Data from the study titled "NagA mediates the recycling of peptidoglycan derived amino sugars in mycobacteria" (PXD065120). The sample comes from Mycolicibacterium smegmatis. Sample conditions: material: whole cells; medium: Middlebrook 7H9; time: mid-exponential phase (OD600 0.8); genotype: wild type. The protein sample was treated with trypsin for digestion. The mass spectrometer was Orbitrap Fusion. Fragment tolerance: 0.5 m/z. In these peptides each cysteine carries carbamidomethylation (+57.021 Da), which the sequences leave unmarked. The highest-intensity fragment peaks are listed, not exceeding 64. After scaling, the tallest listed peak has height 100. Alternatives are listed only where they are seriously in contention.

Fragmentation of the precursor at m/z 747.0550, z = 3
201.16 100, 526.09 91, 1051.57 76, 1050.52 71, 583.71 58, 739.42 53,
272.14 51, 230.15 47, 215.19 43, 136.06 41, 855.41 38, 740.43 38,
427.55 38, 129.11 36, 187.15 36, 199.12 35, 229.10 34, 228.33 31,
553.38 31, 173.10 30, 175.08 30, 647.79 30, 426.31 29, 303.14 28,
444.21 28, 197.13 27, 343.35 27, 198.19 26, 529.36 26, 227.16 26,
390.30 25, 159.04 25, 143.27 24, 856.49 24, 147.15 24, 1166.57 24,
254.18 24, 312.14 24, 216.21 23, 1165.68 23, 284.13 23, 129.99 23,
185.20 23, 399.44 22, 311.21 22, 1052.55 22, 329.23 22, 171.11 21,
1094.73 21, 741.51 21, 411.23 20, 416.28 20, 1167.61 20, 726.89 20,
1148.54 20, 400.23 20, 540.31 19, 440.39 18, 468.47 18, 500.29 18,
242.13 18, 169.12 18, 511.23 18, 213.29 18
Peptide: DLNTLFGITVDPVDWHIQR
Assignment confidence: firm
Mods: none
Formula: C102H155N27O30
Calculated mass: 2238.1433 Da
Protein match: Coproporphyrinogen III oxidase (hemY, I7FCD0)
Protein positions: 375-393
Residues the ladder does not order: D1-L2, N3-T4, L5-V10, P12-D14
Peak labels: imm(W) (159.04); y1 (175.08); a2 (201.16); b2 (229.10); y2 (303.14); y3 (416.28); b4 (444.21); b5-NH3 (540.31); y4 (553.38); y9²⁺ (583.71); y5 (739.42); y8 (1050.52); y9-NH3 (1148.54); y9 (1165.68)